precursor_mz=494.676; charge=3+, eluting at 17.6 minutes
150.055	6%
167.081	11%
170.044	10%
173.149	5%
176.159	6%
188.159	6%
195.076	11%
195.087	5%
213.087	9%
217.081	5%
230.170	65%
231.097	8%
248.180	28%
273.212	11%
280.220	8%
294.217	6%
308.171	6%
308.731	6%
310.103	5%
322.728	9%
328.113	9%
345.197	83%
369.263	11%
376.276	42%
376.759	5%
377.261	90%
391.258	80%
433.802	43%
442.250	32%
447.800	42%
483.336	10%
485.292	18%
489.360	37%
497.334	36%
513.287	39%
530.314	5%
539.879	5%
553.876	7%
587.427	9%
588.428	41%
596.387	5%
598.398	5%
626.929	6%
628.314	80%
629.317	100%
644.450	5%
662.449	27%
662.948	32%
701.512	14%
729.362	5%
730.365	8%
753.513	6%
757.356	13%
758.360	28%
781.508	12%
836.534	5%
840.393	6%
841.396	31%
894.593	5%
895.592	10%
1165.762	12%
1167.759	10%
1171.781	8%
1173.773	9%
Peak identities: 230.170 cleaved tag, 294.217 b1²⁺, 308.171 GHI internal, 322.728 b2²⁺, 376.276 y1, 391.258 b3²⁺, 447.800 b4²⁺, 489.360 y2, 497.334 b5²⁺, 553.876 b6²⁺, 587.427 b1, 588.428 y3, 644.450 b2, 701.512 y4, 753.513 a3, 781.508 b3, 894.593 b4, 895.592 y6
Proposed sequence: (tmt)-K(tmt)GHIVIK(tmt), 0.99
PTMs: a TMT 6/10/11-plex tag on the N-terminus, a TMT 6/10/11-plex tag on K1 and a TMT 6/10/11-plex tag on K7 | Elemental formula: C61[13C]12H127N14[15N]3O14 | Monoisotopic mass: 1481.0062 Da | Share of listed intensity explained: 33% | Cleavages seen: 6 of 6 | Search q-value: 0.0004 | Order not fixed by the main ion series: none

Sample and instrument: Organism: Rattus norvegicus. Sample conditions: material: whole brain. Proteolysis was carried out with trypsin. Acquisition: HCD on Orbitrap Fusion.